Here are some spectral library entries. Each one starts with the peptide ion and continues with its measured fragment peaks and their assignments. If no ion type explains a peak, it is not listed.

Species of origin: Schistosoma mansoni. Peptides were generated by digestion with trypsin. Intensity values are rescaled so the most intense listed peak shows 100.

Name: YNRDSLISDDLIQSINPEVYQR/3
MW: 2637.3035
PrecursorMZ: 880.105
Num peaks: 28
183.113 3 internal SL-H2O
198.087 2 internal QS-H2O
201.123 6 internal SL
216.098 4 internal QS
227.103 3 internal PE
228.134 17 internal IN
242.150 3 internal IQ
303.177 4 y2
318.093 7 internal SDD
341.147 4 internal NPE
431.176 4 internal ISDD
466.240 12 y3
565.307 9 y4
636.275 3 b5
749.356 13 b6
791.404 68 y6
862.439 20 b7
874.420 16 p-NH3 3+
888.419 5 y7-NH3
905.445 61 y7
993.498 7 y17-NH3 2+
1018.527 19 y8
1105.565 53 y9
1179.526 100 b10
1216.590 8 y10-NH3
1233.616 49 y10
1292.612 51 b11
1405.687 15 b12
ID confidence: 99%

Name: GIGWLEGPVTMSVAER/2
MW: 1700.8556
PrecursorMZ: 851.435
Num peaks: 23
143.118 5 a2
155.081 3 internal GP
159.091 27 immonium W
169.134 4 internal PV-CO
171.113 5 b2
173.128 5 internal VT-CO
175.119 18 y1
183.113 3 internal VT-H2O
197.129 3 internal PV
201.087 3 internal AE
201.124 3 internal VT
216.114 7 internal GW-CO
228.134 4 b3
244.108 19 internal GW
375.200 6 y3
386.219 12 a4
414.213 7 b4
692.342 6 y6
793.386 11 y7
989.505 60 y9
1046.530 100 y10
1175.570 74 y11
1288.657 50 y12
ID confidence: 99%

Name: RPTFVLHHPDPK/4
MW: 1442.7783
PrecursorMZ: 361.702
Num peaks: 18
110.072 45 immonium H
112.087 10 immonium R-NH3
120.081 100 immonium F
129.102 49 y1-H2O
130.086 19 y1-NH3
147.113 39 y1
226.155 7 y2-H2O
244.166 66 y2
254.161 21 b2
337.199 10 b3-H2O
350.146 16 internal HPD
355.209 19 b3
388.210 8 internal LHH
474.284 26 a4
487.205 6 internal HHPD
487.278 5 internal VLHH
502.277 22 b4
601.347 6 b5
ID confidence: 99%